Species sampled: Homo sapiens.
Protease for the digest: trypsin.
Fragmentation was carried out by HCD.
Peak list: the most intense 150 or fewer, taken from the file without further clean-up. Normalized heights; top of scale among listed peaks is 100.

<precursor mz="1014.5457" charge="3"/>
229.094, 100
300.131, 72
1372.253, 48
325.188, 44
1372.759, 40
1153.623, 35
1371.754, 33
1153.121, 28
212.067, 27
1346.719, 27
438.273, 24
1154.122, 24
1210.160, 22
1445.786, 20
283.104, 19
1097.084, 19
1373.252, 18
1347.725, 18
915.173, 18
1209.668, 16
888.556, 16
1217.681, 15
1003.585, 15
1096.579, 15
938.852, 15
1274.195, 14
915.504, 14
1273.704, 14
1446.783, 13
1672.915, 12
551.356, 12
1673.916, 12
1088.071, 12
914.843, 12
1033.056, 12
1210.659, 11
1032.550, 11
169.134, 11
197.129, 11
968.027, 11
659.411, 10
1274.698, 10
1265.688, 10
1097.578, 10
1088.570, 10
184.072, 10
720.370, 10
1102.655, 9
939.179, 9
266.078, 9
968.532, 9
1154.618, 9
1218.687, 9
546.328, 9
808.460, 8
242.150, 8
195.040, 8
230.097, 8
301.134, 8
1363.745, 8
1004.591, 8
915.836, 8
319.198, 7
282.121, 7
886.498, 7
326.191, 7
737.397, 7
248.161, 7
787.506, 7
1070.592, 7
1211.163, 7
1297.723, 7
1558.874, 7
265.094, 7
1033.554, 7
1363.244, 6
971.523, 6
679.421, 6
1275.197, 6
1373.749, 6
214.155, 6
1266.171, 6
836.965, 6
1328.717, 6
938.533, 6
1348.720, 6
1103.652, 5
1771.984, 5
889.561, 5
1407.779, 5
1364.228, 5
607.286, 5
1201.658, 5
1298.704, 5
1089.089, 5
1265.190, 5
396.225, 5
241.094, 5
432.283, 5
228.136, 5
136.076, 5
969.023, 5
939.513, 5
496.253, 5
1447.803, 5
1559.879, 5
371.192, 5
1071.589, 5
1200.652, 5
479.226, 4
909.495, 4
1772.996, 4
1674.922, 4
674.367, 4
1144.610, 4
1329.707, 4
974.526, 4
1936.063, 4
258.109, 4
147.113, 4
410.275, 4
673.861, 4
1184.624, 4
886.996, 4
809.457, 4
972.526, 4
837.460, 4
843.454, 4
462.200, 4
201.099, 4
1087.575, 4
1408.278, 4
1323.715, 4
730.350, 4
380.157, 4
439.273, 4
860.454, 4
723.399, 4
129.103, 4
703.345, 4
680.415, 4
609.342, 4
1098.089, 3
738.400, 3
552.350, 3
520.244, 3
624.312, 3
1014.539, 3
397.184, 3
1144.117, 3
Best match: NNAPVQILQEYVNLVEDVDTKLNLATK
Confidence: very high
Chemical formula: C134H221N35O45; Theoretical neutral mass: 3040.6081 Da; Precursor mass error: +2.4 ppm; Intensity explained: 85%; Organism: Homo sapiens; Stretches of unproven order: none
Marked peaks: 129.10 y1-H2O, 136.08 immonium Y, 147.11 y1, 169.13 internal PV-CO, 197.13 internal PV, 201.10 a2, 212.07 b2-NH3, 214.16 internal QI-CO, 228.14 internal VQ, 229.09 b2, 230.10 b2 isotope, 242.15 internal QI, 248.16 y2, 258.11 internal QE, 282.12 b3-H2O, 283.10 b3-NH3, 300.13 b3, 301.13 b3 isotope, 319.20 y3, 325.19 internal PVQ, 326.19 internal PVQ isotope, 371.19 internal LQE, 380.16 b4-NH3, 396.23 internal APVQ, 397.18 b4, 432.28 y4, 438.27 internal PVQI, 439.27 internal PVQI isotope, 479.23 b5-NH3, 496.25 b5, 520.24 internal QEYV, 546.33 y5, 551.36 internal PVQIL, 607.29 b6-NH3, 609.34 y11++, 624.31 b6, 659.41 y6, 673.86 y12++, 674.37 y12++ isotope, 720.37 b7-NH3, 723.40 y13++, 737.40 b7, 738.40 b7 isotope, 787.51 y7, 836.97 y15++, 837.46 y15++ isotope, 886.50 y16++, 887.00 y16++ isotope, 888.56 y8, 889.56 y8 isotope, 914.84 y24+++, 915.17 y24+++ isotope, 915.50 y24+++ 2nd isotope, 915.84 y24+++ 3rd isotope, 968.03 y17++, 968.53 y17++ isotope, 1003.59 y9, 1004.59 y9 isotope, 1032.55 y18++, 1033.06 y18++ isotope, 1033.55 y18++ 2nd isotope, 1087.58 y19-H2O++, 1088.07 y19-NH3++, 1088.57 y19-NH3++ isotope, 1096.58 y19++, 1097.08 y19++ isotope, 1097.58 y19++ 2nd isotope, 1102.66 y10, 1103.65 y10 isotope, 1144.12 y20-H2O++, 1144.61 y20-H2O++ isotope, 1153.12 y20++, 1153.62 y20++ isotope, 1154.12 y20++ 2nd isotope, 1154.62 y20++ 3rd isotope, 1200.65 y11-NH3, 1201.66 y11-NH3 isotope, 1209.67 y21++, 1210.16 y21++ isotope, 1210.66 y21++ 2nd isotope, 1211.16 y21++ 3rd isotope, 1217.68 y11, 1218.69 y11 isotope, 1265.19 y22-NH3++, 1265.69 y22-NH3++ isotope, 1273.70 y22++, 1274.20 y22++ isotope, 1274.70 y22++ 2nd isotope, 1275.20 y22++ 3rd isotope, 1328.72 y12-H2O, 1346.72 y12, 1347.73 y12 isotope, 1348.72 y12 2nd isotope, 1363.24 y24-NH3++, 1363.75 y24-NH3++ isotope, 1371.75 y24++, 1372.25 y24++ isotope, 1372.76 y24++ 2nd isotope, 1373.25 y24++ 3rd isotope, 1445.79 y13, 1446.78 y13 isotope, 1558.87 y14, 1559.88 y14 isotope, 1672.92 y15, 1673.92 y15 isotope, 1674.92 y15 2nd isotope, 1771.98 y16, 1773.00 y16 isotope